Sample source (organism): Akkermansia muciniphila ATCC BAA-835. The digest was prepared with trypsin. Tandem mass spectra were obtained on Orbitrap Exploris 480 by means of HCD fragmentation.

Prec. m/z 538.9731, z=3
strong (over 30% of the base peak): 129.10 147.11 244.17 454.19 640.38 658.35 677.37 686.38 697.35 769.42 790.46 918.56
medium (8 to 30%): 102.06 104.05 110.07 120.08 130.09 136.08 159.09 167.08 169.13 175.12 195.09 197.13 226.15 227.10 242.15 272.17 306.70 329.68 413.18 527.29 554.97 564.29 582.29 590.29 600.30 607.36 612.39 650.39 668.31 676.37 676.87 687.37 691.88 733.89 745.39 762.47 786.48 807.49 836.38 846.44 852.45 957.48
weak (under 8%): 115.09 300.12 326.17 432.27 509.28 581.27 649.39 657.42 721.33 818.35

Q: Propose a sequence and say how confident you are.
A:
1. RYPFLLKPGPSDPK (very strong, 99%)

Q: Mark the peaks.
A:
- y1+, 147.11
- y2+, 244.17
- y6+, 600.30
- y7+, 697.35
- b4+, 564.29
- b5+, 677.37
- b6+, 790.46
- b7+, 918.56
- b12++, 686.38
- y1-H2O+, 129.10
- y1-NH3+, 130.09
- y2-H2O+, 226.15
- y6-H2O+, 582.29
- a6+, 762.47
- internal PGPSD, 454.19
- immonium F, 120.08
- immonium Y, 136.08
Looks chimeric with: ATRPTLETSPEWVK/3 at m/z 538.95, with b5+ 527.29, b6+ 640.38, y5+ 658.35, y6+ 745.39, b7+ 769.42, y7+ 846.44